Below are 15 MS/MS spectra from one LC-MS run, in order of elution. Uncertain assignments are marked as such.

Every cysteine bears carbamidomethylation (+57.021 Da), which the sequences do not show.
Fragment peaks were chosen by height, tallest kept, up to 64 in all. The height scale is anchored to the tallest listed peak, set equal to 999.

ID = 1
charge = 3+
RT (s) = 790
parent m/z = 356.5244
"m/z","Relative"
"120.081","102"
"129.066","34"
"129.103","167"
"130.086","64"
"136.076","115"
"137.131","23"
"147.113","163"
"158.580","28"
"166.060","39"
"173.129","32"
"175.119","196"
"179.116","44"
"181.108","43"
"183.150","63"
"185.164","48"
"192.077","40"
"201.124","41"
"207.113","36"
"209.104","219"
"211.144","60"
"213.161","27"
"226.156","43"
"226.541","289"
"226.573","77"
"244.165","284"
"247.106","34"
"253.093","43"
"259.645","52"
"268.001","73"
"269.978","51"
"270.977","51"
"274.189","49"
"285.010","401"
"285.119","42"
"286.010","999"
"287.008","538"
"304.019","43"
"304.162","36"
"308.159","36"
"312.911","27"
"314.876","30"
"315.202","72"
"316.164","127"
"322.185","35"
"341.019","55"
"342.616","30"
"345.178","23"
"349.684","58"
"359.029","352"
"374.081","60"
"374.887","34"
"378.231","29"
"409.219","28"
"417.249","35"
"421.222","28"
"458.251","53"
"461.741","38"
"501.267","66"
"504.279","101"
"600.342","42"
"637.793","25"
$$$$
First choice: QQIGHSLER (probable)
Modifications: none; Monoisotopic mass: 1066.5520 Da; Bond coverage: 5 of 8; Precursor neutral mass: 1066.551 Da
Fragment annotation: y1 at 175.119, y2 at 304.162, y3 at 417.249, y4 at 504.279, y6++ at 349.684, y8-NH3++ at 461.741, b4-H2O at 409.219

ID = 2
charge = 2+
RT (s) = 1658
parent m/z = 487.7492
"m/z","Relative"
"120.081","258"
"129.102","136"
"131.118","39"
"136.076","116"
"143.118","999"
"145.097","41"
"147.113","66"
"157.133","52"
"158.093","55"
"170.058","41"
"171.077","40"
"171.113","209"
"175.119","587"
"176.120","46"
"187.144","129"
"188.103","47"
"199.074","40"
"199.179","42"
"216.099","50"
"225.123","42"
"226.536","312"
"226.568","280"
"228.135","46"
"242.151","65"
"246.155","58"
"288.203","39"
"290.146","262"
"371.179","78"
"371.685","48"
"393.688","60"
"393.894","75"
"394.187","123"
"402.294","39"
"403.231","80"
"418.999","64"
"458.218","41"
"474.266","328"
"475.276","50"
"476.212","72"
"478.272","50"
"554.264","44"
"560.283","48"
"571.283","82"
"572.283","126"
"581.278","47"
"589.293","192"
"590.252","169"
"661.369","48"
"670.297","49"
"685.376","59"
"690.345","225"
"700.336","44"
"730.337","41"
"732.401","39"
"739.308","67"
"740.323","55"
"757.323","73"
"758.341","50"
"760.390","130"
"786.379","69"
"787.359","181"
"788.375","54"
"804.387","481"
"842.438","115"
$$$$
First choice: GINTDALDR (confident)
Modifications: none; Monoisotopic mass: 973.4829 Da; Bond coverage: 7 of 8; Precursor neutral mass: 973.484 Da
Fragment annotation: y1 at 175.119, y2 at 290.146, y3 at 403.231, y4 at 474.266, y5 at 589.293, y6 at 690.345, y7 at 804.387, b2 at 171.113, y1-NH3 at 158.093, y5-H2O at 571.283, y7-H2O at 786.379, y7-NH3 at 787.359, y7-H2O++ at 393.688, y7-NH3++ at 394.187, a2 at 143.118, NT-CO internal at 188.103, NT internal at 216.099, IN internal at 228.135
Likely interfering peptide: WRDPDSLNADDR/3 at m/z 487.22, with b3 at 458.218, y4 at 476.212, y5 at 590.252, b5 at 670.297, b6 at 757.323

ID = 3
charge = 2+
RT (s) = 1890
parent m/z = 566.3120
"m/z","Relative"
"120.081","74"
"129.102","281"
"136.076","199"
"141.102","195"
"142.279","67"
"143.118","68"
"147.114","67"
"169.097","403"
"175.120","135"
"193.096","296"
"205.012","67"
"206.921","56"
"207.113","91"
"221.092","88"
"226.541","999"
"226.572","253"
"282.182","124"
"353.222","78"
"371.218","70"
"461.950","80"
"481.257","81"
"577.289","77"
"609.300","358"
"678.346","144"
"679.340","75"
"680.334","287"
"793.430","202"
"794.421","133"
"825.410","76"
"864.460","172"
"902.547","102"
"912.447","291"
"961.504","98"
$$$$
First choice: VAPAIAPSYSR (confident)
Modifications: none; Monoisotopic mass: 1130.6084 Da; Bond coverage: 6 of 10; Precursor neutral mass: 1130.609 Da
Fragment annotation: y1 at 175.120, y5 at 609.300, y6 at 680.334, y7 at 793.430, y8 at 864.460, y9 at 961.504, y9++ at 481.257, a2 at 143.118, PAI internal at 282.182, APAI internal at 353.222, imm Y at 136.076

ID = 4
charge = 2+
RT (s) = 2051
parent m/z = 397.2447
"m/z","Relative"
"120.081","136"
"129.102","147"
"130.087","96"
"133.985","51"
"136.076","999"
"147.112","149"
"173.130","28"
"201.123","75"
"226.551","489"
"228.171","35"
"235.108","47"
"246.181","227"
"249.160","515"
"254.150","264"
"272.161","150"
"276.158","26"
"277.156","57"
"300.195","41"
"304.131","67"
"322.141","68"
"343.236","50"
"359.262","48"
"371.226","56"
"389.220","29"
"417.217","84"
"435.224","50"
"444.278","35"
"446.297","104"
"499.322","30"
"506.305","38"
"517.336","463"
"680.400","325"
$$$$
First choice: LYASLVK (confident)
Modifications: none; Monoisotopic mass: 792.4745 Da; Bond coverage: 6 of 6; Precursor neutral mass: 792.475 Da
Fragment annotation: y1 at 147.112, y2 at 246.181, y3 at 359.262, y4 at 446.297, y5 at 517.336, y6 at 680.400, b2 at 277.156, b4 at 435.224, y1-H2O at 129.102, y1-NH3 at 130.087, y2-H2O at 228.171, y5-H2O at 499.322, b4-H2O at 417.217, a2 at 249.160, SL-CO internal at 173.130, SL internal at 201.123, YA internal at 235.108, ASL-H2O internal at 254.150, ASL internal at 272.161, YAS-H2O internal at 304.131, YAS internal at 322.141, ASLV internal at 371.226, imm Y at 136.076

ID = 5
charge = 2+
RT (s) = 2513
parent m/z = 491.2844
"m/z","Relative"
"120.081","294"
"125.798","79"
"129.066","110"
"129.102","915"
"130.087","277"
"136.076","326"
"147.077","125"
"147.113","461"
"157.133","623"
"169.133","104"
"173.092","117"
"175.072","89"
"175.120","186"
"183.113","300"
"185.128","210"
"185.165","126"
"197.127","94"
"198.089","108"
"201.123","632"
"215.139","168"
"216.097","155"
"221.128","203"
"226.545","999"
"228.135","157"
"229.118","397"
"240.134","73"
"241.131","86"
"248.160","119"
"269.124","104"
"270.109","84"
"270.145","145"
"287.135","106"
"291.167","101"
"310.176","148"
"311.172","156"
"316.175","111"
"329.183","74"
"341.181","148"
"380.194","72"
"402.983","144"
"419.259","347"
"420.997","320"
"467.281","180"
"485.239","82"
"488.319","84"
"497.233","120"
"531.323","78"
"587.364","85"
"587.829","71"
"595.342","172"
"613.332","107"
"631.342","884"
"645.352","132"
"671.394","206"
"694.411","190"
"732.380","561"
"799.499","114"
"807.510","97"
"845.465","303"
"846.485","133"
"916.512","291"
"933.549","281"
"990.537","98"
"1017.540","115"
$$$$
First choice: SSIVYAITK (probable)
Modifications: none; Monoisotopic mass: 980.5542 Da; Bond coverage: 5 of 8; Precursor neutral mass: 980.554 Da
Fragment annotation: y1 at 147.113, y2 at 248.160, y5 at 595.342, y6 at 694.411, y7 at 807.510, b2 at 175.072, y1-H2O at 129.102, y1-NH3 at 130.087, b3-H2O at 270.145, a2 at 147.077, imm Y at 136.076
Likely interfering peptide: LDLNTALTPDKGSK/3 at m/z 491.60, with b2 at 229.118, y3 at 291.167, y4 at 419.259, y6 at 631.342, y9 at 916.512

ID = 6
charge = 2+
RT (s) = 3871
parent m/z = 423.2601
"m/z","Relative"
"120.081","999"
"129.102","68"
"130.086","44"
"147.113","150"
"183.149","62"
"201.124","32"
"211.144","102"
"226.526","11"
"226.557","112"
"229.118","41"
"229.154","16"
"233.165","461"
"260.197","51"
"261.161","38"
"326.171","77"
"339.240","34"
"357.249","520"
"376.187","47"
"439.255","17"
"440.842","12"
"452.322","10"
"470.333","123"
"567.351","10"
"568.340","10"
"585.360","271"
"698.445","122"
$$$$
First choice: FIDLPLK (confident)
Modifications: none; Monoisotopic mass: 844.5058 Da; Bond coverage: 6 of 6; Precursor neutral mass: 844.506 Da
Fragment annotation: y1 at 147.113, y2 at 260.197, y3 at 357.249, y4 at 470.333, y5 at 585.360, y6 at 698.445, b2 at 261.161, b3 at 376.187, y1-H2O at 129.102, y1-NH3 at 130.086, y3-H2O at 339.240, y4-H2O at 452.322, y5-H2O at 567.351, y5-NH3 at 568.340, a2 at 233.165, LP-CO internal at 183.149, ID-CO internal at 201.124, LP internal at 211.144, ID internal at 229.118, DLP internal at 326.171, IDLP internal at 439.255, imm F at 120.081

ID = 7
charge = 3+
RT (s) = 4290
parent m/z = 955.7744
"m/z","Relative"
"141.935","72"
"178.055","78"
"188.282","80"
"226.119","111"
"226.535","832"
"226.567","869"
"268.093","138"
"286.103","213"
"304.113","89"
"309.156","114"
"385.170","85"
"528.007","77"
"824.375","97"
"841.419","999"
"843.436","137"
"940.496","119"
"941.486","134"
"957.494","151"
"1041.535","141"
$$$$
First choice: DTSVPQTISTSYGDDEQTVPYTYAAR (possible)
Precursor neutral mass: 2864.301 Da
Fragment annotation: y7 at 841.419, y8 at 940.496, y9 at 1041.535, b3 at 304.113, b3-H2O at 286.103, b4-H2O at 385.170

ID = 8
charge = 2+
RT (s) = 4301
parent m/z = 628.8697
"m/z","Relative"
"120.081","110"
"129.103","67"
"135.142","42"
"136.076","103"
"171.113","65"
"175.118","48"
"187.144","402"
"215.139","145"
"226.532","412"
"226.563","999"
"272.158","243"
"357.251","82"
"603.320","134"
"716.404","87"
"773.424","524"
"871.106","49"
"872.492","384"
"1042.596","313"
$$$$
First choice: TLGLVGLGNLGSR (confident)
Modifications: none; Monoisotopic mass: 1255.7248 Da; Bond coverage: 7 of 12; Precursor neutral mass: 1255.725 Da
Fragment annotation: y1 at 175.118, y6 at 603.320, y7 at 716.404, y8 at 773.424, y9 at 872.492, y11 at 1042.596, b2 at 215.139, b3 at 272.158, a2 at 187.144, LG internal at 171.113

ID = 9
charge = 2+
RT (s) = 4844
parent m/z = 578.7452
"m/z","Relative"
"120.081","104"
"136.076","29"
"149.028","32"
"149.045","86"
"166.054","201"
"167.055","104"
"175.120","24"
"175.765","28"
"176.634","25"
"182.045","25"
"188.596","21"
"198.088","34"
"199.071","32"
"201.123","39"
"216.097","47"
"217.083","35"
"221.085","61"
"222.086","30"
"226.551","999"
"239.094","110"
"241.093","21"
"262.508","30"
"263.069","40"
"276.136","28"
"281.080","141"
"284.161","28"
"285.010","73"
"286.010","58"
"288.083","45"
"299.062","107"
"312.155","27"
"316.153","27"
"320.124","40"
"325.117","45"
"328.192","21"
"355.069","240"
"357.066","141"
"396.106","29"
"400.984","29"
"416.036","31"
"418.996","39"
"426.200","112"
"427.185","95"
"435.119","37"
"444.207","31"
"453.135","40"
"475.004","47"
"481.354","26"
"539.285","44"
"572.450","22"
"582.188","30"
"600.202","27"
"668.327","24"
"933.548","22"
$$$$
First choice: QSIDIFGDDM[Oxidation] (confident)
Modifications: oxidation on M10; Monoisotopic mass: 1155.4754 Da; Bond coverage: 7 of 9; Precursor neutral mass: 1155.476 Da
Fragment annotation: y1 at 166.054, y2 at 281.080, y3 at 396.106, y4 at 453.135, y5 at 600.202, b2 at 216.097, b4 at 444.207, y2-CH4SO at 217.083, y2-H2O at 263.069, y4-H2O at 435.119, y5-H2O at 582.188, b2-H2O at 198.088, b2-NH3 at 199.071, b3-NH3 at 312.155, b4-H2O at 426.200, b4-NH3 at 427.185, b5-H2O at 539.285, GDD internal at 288.083, SID internal at 316.153, FGD internal at 320.124, imm F at 120.081

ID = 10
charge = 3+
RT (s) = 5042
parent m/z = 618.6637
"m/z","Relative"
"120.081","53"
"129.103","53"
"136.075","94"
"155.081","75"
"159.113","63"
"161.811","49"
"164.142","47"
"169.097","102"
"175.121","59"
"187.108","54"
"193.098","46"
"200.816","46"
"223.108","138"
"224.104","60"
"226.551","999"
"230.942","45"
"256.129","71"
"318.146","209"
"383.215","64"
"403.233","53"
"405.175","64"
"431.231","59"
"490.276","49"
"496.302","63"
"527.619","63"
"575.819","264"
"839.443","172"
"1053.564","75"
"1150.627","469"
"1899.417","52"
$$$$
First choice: VSSPGYIPTIDDILHAR (probable)
Modifications: none; Monoisotopic mass: 1852.9683 Da; Bond coverage: 8 of 16; Precursor neutral mass: 1852.969 Da
Fragment annotation: y1 at 175.121, y3 at 383.215, y4 at 496.302, y7 at 839.443, y9 at 1053.564, y10 at 1150.627, y10++ at 575.819, y14+++ at 527.619, b2 at 187.108, b2-H2O at 169.097, b3-H2O at 256.129, a2 at 159.113, PG internal at 155.081, PGY internal at 318.146, PGYI internal at 431.231, imm Y at 136.075

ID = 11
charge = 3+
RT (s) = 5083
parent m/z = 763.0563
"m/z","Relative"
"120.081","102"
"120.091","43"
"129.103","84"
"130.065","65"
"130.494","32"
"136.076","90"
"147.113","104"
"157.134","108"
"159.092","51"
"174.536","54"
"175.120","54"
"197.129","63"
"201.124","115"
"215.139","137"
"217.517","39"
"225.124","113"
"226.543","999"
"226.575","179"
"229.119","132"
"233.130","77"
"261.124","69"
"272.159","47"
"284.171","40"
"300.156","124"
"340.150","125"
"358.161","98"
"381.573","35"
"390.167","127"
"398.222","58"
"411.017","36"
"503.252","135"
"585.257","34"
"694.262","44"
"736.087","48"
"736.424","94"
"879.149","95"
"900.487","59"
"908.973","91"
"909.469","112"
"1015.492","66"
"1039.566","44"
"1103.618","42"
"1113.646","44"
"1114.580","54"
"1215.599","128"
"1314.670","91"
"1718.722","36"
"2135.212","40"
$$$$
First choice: ELDIPYELVTVDMLKDEHK (probable)
Modifications: none; Monoisotopic mass: 2286.1454 Da; Bond coverage: 7 of 18; Precursor neutral mass: 2286.147 Da
Fragment annotation: y1 at 147.113, y2 at 284.171, y8 at 1015.492, y10 at 1215.599, y11 at 1314.670, y15++ at 908.973, b3 at 358.161, y1-H2O at 129.103, b2-H2O at 225.124, b3-H2O at 340.150, a2 at 215.139, PYE internal at 390.167, IPYE internal at 503.252, imm Y at 136.076, y15++ isotope at 909.469

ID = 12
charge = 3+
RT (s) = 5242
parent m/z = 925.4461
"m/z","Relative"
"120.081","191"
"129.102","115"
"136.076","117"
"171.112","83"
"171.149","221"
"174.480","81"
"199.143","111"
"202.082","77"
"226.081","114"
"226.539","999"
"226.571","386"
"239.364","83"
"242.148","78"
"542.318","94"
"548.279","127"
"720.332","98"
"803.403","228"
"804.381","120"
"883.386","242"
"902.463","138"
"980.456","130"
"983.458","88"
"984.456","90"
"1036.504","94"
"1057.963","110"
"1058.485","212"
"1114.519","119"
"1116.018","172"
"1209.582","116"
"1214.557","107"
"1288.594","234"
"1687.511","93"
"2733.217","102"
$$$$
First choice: VVSNFIMQALRGEDMTVYGDGSQTR (probable)
Modifications: none; Monoisotopic mass: 2773.3163 Da; Bond coverage: 7 of 24; Precursor neutral mass: 2773.316 Da
Fragment annotation: y5 at 548.279, y7 at 720.332, y8 at 883.386, y11 at 1214.557, y19++ at 1057.963, y20++ at 1114.519, y23++ at 1288.594, b2 at 199.143, y18-H2O++ at 983.458, a2 at 171.149, imm F at 120.081, imm Y at 136.076

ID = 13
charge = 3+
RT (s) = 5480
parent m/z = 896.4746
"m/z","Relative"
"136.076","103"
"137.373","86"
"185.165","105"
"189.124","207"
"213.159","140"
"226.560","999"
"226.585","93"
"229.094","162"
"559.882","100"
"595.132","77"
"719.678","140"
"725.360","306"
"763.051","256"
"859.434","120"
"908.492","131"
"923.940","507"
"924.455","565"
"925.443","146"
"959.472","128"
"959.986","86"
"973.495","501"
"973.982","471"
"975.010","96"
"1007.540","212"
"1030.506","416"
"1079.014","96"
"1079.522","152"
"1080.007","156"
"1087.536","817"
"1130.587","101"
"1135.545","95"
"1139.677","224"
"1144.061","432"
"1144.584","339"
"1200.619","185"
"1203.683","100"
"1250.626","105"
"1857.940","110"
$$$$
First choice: KGPAPTNLEVPVHDFDEVNNLLVIG (probable)
Modifications: none; Monoisotopic mass: 2686.3966 Da; Bond coverage: 11 of 24; Precursor neutral mass: 2686.402 Da
Fragment annotation: y2 at 189.124, b9 at 908.492, b10 at 1007.540, b12 at 1203.683, b16++ at 859.434, b17++ at 923.940, b18++ at 973.495, b19++ at 1030.506, b20++ at 1087.536, b21++ at 1144.061, b22++ at 1200.619, b20-NH3++ at 1079.014, b21-NH3++ at 1135.545, LV-CO internal at 185.165, LV internal at 213.159, NN internal at 229.094, b20-NH3++ isotope at 1079.522

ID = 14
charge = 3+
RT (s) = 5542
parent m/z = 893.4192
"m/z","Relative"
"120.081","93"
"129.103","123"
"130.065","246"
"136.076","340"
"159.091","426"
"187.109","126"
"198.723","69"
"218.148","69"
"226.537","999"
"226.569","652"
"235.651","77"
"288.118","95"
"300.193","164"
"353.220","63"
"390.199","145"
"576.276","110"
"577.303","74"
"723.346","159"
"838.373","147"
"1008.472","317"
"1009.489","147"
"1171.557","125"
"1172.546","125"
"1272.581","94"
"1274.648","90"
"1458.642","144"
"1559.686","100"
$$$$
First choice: QKLDEYGVWTGETYGLDFWGDAK (probable)
Modifications: none; Monoisotopic mass: 2677.2336 Da; Bond coverage: 10 of 22; Precursor neutral mass: 2677.236 Da
Fragment annotation: y2 at 218.148, y4 at 390.199, y5 at 576.276, y6 at 723.346, y7 at 838.373, y9 at 1008.472, y10 at 1171.557, y11 at 1272.581, y13 at 1458.642, y14 at 1559.686, y1-H2O at 129.103, b3-NH3 at 353.220, TGE internal at 288.118, imm F at 120.081, imm Y at 136.076, imm W at 159.091

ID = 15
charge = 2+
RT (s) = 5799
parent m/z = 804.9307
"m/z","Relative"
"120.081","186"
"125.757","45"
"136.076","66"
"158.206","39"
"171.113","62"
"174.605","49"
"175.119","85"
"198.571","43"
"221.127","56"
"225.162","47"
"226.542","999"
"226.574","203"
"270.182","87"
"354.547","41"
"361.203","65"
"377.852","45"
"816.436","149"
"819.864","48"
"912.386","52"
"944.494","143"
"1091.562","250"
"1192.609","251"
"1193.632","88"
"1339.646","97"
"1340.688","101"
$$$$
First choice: LGVFTFQNVEIWR (confident)
Modifications: none; Monoisotopic mass: 1607.8460 Da; Bond coverage: 7 of 12; Precursor neutral mass: 1607.847 Da
Fragment annotation: y1 at 175.119, y6 at 816.436, y7 at 944.494, y8 at 1091.562, y9 at 1192.609, b2 at 171.113, b3 at 270.182, imm F at 120.081

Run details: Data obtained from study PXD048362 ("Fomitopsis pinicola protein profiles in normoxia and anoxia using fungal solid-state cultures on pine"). Taxon: Fomitopsis pinicola. Proteolysis: trypsin. Acquired on Orbitrap Exploris 480.